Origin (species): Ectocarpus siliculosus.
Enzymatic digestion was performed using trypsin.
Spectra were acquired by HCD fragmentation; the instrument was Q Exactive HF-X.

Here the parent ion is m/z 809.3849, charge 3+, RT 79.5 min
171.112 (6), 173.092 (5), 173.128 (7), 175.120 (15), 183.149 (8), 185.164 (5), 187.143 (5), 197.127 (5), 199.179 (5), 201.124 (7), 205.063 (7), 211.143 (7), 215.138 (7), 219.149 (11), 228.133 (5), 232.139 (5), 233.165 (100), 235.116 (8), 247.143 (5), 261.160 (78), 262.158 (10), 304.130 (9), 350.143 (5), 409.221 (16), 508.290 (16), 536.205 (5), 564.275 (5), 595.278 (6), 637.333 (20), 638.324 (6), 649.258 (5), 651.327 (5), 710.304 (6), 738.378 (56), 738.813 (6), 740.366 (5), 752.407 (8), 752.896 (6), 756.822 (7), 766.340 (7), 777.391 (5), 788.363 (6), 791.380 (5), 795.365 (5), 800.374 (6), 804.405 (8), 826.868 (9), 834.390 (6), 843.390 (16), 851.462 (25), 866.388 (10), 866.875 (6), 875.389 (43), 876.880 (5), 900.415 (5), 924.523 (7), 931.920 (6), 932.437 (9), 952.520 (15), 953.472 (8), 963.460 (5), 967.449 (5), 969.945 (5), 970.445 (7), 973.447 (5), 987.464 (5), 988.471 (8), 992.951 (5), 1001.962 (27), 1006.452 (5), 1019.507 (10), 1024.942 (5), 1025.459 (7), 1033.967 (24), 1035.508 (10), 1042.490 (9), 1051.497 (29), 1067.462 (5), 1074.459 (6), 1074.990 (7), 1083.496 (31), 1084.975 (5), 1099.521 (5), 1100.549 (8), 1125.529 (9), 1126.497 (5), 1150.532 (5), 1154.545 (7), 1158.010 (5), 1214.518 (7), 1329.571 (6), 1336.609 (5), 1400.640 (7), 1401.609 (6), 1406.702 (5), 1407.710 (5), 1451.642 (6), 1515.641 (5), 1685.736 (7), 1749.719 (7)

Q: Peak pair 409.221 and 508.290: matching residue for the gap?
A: Taking the difference yields 99.069, in agreement with valine (V), residue mass 99.068.

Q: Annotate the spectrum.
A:
175.12  y1
409.22  y3
508.29  y4
637.33  y5
738.38  y6
851.46  y7
952.52  y8
1400.64  y12
1515.64  y13
826.87  y14 2+
875.39  y15 2+
931.92  y16 2+
1033.97  y18 2+
1083.50  y19 2+
261.16  b2
564.28  b5
1126.50  b20 2+
843.39  y15-CH4SO 2+
866.39  y15-H2O 2+
866.88  y15-NH3 2+
1001.96  y18-CH4SO 2+
1024.94  y18-H2O 2+
1025.46  y18-NH3 2+
1051.50  y19-CH4SO 2+
1074.99  y19-NH3 2+
233.17  a2
183.15  internal LP-CO
187.14  internal TL-CO
197.13  internal TL-H2O
205.06  internal GM[+15.9949]
211.14  internal LP
215.14  internal TL
219.15  internal FV-CO
247.14  internal FV
304.13  internal VGM[+15.9949]

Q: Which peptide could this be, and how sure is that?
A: LFVGM[+15.9949]LPHDADDM[+15.9949]TLTEVFSR, probability 99%